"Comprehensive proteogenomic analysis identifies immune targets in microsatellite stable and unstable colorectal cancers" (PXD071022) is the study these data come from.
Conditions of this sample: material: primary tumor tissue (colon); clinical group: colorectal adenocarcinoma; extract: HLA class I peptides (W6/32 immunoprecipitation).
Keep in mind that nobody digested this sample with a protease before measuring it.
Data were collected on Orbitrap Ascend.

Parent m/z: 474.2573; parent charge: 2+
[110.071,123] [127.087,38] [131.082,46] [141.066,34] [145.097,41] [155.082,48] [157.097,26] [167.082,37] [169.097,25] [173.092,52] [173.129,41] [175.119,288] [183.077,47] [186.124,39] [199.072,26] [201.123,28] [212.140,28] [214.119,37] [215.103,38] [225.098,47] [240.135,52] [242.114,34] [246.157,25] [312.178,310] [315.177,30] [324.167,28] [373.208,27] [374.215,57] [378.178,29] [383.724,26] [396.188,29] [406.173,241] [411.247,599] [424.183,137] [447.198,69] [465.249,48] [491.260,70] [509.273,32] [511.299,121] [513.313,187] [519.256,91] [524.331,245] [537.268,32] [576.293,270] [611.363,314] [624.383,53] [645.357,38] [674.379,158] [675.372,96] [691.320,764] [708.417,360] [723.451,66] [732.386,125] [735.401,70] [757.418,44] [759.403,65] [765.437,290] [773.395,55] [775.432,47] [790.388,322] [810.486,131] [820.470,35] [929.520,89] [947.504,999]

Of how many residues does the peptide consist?
9 residues long.

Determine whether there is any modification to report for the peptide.
No, none.

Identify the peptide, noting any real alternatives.
AAPPAEVHR
Estimated confidence: 85%

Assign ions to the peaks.
175.119 is y(1)+; 312.178 is y(2)+; 411.247 is y(3)+; 240.135 is b(3)+; 537.268 is b(6)+; 773.395 is b(8)+; 519.256 is b(6)-H2O+; 212.140 is a(3)+; 509.273 is a(6)+; 465.249 is precursor-H2O++; 947.504 is precursor+; 110.071 is imm H
Further peaks fit a co-eluting peptide: HSVIPPAAR [z=2] - 225.098 is b(2)+; 246.157 is y(2)+; 324.167 is b(3)+; 511.299 is y(5)+; 624.383 is y(6)+; 723.451 is y(7)+; 810.486 is y(8)+